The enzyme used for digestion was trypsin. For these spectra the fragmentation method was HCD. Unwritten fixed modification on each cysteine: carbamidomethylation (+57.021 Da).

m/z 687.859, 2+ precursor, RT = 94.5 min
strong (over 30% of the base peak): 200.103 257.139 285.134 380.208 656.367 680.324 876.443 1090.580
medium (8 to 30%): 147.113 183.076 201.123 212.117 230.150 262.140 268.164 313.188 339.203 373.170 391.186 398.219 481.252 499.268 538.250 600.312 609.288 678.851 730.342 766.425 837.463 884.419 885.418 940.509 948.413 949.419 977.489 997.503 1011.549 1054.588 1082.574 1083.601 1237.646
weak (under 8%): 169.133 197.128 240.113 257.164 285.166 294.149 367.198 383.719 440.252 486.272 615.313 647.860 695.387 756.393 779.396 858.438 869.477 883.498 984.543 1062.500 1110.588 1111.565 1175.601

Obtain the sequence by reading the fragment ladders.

At charge 2+, a precursor m/z of 687.859 gives a neutral mass of 1373.703 Da.

y ladder from the C-terminus, baseline water + proton = 19.018:
y1 147.113: +128.095 = K
y2 262.140: +115.027 = D
y3 391.186: +129.046 = E
y4 538.250: +147.064 = F
y5 609.288: +71.038 = A
y6 680.324: +71.036 = A
y7 779.396: +99.072 = V
y8 876.443: +97.047 = P
y9 977.489: +101.046 = T
y10 1090.580: +113.091 = L/I
y11 1237.646: +147.066 = F
MH+ exceeds the last y ion by 137.06, corresponding to H

b ladder, read from the N-terminal end, beginning with a proton (1.007):
b2 285.134: +284.127 = a mass that would fit F + H
b3 398.219: +113.085 = L/I
b4 499.268: +101.049 = T
b6 695.387: +196.119 = a mass that would fit P + V
b7 766.425: +71.038 = A
b8 837.463: +71.038 = A

Matched to HFLTPVAAFEDK, 1373.698 Da calc. Note that the steps do not separate L from I.

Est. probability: 99%
Annotation: b2 = 285.134 | a2 = 257.139 | y8 = 876.443 | b3-H2O = 380.208 | y10 = 1090.580 | y6 = 680.324 | y9 = 977.489 | y2 = 262.140 | y5 = 609.288 | y4 = 538.250 | y11 = 1237.646 | y1 = 147.113 | b4-H2O = 481.252 | y3-H2O = 373.170 | PVA internal = 268.164 | b3 = 398.219 | b4 = 499.268 | precursor-H2O 2+ = 678.851 | b8 = 837.463 | PVAA internal = 339.203 | b7 = 766.425 | y3 = 391.186 | PV internal = 197.128 | b6 = 695.387 | y7 = 779.396 | PVAAFE internal = 615.313 | PVAAF internal = 486.272 | PV-CO internal = 169.133 | b7 2+ = 383.719 | y8-H2O = 858.438